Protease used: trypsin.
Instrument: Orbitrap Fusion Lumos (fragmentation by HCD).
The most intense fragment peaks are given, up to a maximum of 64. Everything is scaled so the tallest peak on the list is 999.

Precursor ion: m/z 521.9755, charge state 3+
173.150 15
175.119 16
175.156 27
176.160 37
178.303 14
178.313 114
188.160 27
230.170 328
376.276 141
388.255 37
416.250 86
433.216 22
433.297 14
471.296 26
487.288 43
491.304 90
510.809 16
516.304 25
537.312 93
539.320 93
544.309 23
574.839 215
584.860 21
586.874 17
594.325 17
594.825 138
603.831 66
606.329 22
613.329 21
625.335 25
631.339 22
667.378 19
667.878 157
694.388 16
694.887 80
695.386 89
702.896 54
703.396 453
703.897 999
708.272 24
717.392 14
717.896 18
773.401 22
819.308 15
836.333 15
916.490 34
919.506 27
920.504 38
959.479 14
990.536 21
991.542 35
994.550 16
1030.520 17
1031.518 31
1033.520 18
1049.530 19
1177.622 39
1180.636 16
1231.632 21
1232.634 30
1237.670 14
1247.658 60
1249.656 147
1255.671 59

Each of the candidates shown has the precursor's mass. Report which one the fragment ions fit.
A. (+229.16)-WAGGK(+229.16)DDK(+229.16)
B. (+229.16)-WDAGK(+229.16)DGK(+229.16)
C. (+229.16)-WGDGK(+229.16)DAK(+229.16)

A, namely (+229.16)-WAGGK(+229.16)DDK(+229.16).

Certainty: 0.99
Annotated peaks:
mz,ion
376.276,y1
491.304,y2
606.329,y3
510.809,y5(2+)
539.320,y6(2+)
574.839,y7(2+)
416.250,b1
487.288,b2
544.309,b3
537.312,b6(2+)
594.825,b7(2+)
388.255,a1
516.304,precursor-NH3(3+)
230.170,cleaved tag